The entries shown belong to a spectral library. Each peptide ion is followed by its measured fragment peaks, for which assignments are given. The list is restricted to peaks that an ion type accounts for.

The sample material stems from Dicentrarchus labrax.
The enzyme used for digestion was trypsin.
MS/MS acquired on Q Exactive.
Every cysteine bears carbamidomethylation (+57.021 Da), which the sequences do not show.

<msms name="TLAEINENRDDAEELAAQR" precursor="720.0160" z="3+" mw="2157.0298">
<mz>175.119 187.144 201.087 215.139 286.176 374.215 415.218 445.253 558.333 687.378 694.330 815.873 872.417 887.456 936.935 972.457</mz>
<relInt>8 100 7 37 13 7 7 8 9 13 8 18 16 15 13 62</relInt>
<annotation>"y1" "a2" "int. AE" "b2" "b3" "y3" "b4" "y4" "y5" "y6" "y12^2+" "y14^2+" "y15^2+" "y8" "y16^2+" "y17^2+"</annotation>
</msms>
Chance of being right: 0.99

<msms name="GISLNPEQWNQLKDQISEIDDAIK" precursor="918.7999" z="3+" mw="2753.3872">
<mz>201.123 227.102 240.134 258.144 260.196 315.165 331.233 353.217 355.160 372.187 446.260 457.277 467.261 485.271 561.287 655.281 674.370 783.339 803.412 890.444 1003.530 1114.564 1127.058 1131.586 1135.568 1192.589 1193.090 1246.614 1374.709 1487.788 1729.897</mz>
<relInt>47 23 81 88 17 33 47 45 64 23 48 17 16 21 37 21 34 20 21 89 34 16 21 23 100 20 36 50 32 22 17</relInt>
<annotation>"int. IS" "int. PE" "b3-H2O" "b3" "y2" "int. SLN" "y3" "b4-H2O" "int. PEQ" "int. KDQ" "y4" "a5" "b5-H2O" "b5" "y5" "int. PEQWN" "y6" "int. PEQWNQ" "y7" "y8" "y9" "y10-NH3" "y19-NH3^2+" "y10" "y19^2+" "y20^2+" "y20^2+ iso1" "y11" "y12" "y13" "y15"</annotation>
</msms>
Chance of being right: 0.99